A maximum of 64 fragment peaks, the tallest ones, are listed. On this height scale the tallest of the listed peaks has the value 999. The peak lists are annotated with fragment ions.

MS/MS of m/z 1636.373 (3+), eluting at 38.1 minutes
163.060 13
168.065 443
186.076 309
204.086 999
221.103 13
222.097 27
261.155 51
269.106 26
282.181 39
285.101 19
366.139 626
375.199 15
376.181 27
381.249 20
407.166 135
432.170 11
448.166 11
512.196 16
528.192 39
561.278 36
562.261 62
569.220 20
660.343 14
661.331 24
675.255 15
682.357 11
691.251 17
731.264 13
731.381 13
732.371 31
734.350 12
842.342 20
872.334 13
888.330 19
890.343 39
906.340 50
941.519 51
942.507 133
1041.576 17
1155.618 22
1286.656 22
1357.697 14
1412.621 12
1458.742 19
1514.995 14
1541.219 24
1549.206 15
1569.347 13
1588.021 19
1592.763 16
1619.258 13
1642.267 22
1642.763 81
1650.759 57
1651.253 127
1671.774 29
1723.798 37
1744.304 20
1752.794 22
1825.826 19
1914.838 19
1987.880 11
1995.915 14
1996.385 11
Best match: no confident match

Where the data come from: Digestion: trypsin. Fragmented using HCD.